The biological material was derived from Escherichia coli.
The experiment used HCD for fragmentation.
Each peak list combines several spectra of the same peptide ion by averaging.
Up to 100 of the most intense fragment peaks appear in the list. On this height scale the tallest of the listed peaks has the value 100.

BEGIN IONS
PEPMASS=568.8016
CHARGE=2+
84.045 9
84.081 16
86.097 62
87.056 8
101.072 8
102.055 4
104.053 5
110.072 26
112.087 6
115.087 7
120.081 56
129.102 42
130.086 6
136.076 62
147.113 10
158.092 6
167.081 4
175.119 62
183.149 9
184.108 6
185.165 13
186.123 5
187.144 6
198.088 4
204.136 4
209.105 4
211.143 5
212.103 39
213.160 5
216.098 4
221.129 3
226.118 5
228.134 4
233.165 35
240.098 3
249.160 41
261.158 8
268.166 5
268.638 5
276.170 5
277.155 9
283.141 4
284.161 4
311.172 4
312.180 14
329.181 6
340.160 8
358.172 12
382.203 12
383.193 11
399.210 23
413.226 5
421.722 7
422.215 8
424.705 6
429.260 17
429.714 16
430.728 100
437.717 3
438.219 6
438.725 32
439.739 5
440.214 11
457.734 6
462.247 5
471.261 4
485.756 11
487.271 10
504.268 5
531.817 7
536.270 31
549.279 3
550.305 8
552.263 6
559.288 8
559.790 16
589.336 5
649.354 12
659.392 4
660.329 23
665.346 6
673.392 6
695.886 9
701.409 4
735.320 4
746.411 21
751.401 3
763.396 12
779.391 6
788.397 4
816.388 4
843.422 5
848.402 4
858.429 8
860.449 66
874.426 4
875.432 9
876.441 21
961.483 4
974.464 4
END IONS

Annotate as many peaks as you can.
175.12 (y1) | 312.18 (y2) | 399.21 (y3) | 536.27 (y4) | 268.64 (y4++) | 649.35 (y5) | 763.40 (y6) | 382.20 (y6++) | 860.45 (y7) | 430.73 (y7++) | 487.27 (y8++) | 277.16 (b2) | 158.09 (y1-NH3) | 843.42 (y7-NH3) | 421.72 (y7-H2O++) | 422.22 (y7-NH3++) | 136.08 (a1) | 249.16 (a2) | 183.15 (int LP-CO) | 184.11 (int PN-CO) | 211.14 (int LP) | 212.10 (int PN) | 228.13 (int NL) | 462.25 (int PNLH) | 549.28 (int PNLHS) | 86.10 (immonium L/I) | 87.06 (immonium N) | 110.07 (immonium H) | 112.09 (immonium R-NH3) | 120.08 (immonium F)

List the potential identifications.
F[Oxidation]LPNLHSHR
Confidence in the match: confident

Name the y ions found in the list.
y1, y2, y3, y4, y5, y6, y7 and y8.